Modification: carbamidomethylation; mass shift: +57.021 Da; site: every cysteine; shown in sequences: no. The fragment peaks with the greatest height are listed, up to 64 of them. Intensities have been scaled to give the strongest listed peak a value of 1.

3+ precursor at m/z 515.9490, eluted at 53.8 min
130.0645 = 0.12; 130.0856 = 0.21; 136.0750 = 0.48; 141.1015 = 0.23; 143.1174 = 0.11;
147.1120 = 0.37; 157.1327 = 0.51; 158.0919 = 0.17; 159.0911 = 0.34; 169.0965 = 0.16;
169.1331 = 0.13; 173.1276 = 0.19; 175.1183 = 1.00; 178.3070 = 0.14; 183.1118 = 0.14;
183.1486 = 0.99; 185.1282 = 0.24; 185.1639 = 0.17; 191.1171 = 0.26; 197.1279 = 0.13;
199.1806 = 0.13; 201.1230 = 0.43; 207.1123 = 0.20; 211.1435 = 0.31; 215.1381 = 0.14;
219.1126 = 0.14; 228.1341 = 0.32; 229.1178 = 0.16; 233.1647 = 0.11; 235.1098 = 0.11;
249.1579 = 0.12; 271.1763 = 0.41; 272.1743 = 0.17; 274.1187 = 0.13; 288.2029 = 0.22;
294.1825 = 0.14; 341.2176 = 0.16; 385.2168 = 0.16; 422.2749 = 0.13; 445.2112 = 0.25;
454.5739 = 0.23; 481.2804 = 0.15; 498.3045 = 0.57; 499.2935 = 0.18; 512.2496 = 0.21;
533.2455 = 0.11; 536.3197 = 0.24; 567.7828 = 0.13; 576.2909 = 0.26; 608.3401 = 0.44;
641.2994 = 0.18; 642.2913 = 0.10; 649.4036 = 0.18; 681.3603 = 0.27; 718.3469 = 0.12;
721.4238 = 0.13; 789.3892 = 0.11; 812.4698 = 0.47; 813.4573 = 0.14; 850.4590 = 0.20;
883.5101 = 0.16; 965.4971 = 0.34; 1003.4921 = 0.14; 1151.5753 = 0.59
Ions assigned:
147.1120 → y1
294.1825 → y2
422.2749 → y3
608.3401 → y5
721.4238 → y6
850.4590 → y7
965.4971 → y8
1151.5753 → y9
576.2909 → y9²⁺
681.3603 → y11²⁺
454.5739 → y11³⁺
185.1282 → b2
130.0856 → y1-NH3
567.7828 → y9-NH3²⁺
157.1327 → a2
512.2496 → int. PIWD
159.0911 → imm(W)
Sequences that fit:
- LAPIWDELGEKFK	secure
Mods: none; Chemical formula: C74H112N16O20; Calculated mass: 1544.8239 Da; Precursor error: +0.8 ppm; Intensity explained: 30%; Bonds covered: 9 of 12; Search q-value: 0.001; Measured neutral mass: 1544.825 Da; Order not fixed by the main ion series: L1-A2, P3-I4, G9-E10

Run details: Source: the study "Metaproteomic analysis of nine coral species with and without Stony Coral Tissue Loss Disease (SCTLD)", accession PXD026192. The digesting enzyme was trypsin. Spectrometer: Orbitrap Fusion Lumos.